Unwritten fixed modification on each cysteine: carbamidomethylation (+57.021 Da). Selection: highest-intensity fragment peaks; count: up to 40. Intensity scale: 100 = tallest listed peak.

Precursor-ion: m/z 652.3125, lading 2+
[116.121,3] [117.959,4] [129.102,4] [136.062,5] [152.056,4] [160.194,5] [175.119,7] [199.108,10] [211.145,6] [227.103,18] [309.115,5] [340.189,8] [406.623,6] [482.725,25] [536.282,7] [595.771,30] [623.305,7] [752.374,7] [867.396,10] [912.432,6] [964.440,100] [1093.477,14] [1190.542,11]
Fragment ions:
ion	m/z
y1	175.119
internal-PT	199.108
b2	211.145
internal-PE	227.103
b3	340.189
y8(2+)	482.725
y4	536.282
y10(2+)	595.771
y5	623.305
y7	867.396
y8	964.440
y9	1093.477
y10	1190.542
Sequence: IPEPDESYPTR
P(correct): 99%
Lower-ranked matches: none
Elemental formula: C57H86N14O21
Theoretical neutral mass: 1302.6092 Da
Precursor mass error: +1.0 ppm
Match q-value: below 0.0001
Source protein: Protease 2 (ptrB, A0A0D8FYJ7)
Position in protein: 107-117
Neutral mass: 1302.610 Da

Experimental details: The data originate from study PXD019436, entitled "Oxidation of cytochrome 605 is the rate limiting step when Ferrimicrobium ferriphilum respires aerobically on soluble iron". Taxon: Ferrimicrobium acidiphilum DSM 19497. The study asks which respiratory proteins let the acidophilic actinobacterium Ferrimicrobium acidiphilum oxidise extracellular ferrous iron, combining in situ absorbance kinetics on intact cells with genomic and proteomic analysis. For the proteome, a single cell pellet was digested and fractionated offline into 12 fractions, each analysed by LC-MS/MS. Proteins were subjected to digestion with trypsin. Instrument: Orbitrap Fusion, HCD.